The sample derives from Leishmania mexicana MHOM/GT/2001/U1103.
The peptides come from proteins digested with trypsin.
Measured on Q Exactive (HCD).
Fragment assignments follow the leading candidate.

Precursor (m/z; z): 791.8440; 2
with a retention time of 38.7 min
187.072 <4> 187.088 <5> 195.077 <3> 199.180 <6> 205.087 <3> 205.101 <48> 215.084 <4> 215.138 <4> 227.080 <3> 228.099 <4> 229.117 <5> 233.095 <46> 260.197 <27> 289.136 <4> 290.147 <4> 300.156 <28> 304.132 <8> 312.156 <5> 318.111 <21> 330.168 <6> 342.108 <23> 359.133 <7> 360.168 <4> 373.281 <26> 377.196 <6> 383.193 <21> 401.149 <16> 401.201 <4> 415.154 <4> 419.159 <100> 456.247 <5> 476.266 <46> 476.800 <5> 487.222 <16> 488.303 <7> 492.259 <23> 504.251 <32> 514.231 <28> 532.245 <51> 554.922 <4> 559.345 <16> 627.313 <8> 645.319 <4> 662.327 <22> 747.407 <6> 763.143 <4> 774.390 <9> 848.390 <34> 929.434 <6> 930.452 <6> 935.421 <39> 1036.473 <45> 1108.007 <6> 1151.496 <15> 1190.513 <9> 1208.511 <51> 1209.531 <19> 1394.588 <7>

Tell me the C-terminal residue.
That is arginine (R).

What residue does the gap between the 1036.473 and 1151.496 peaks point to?
The residue matching the gap of 115.023 is aspartate (D), residue mass 115.027.

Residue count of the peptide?
Residue count: 15.

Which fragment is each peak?
377.196 y(3) +AMR, 476.266 y(4) +V, 662.327 y(6) +AD, 848.390 y(8) +GE, 935.421 y(9) +S, 1036.473 y(10) +T, 1151.496 y(11) +D, 1208.511 y(12) +G, 1394.588 y(13) +W, 289.136 y(2)-NH3, 360.168 y(3)-NH3, 1190.513 y(12)-H2O, 359.133 internal-WGD

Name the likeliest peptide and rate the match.
#1 STWGDTSGEADVAMR | 99%

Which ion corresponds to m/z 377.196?
m/z 377.196 = y(3); the last 3 residues (AMR), charge 1+.

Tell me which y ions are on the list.
y3, y4, y6, y8, y9, y10, y11, y12 and y13.

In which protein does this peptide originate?
CCAAT-binding factor domain-containing protein (LMXM_27_1450, E9AZ50), residues 626 to 640.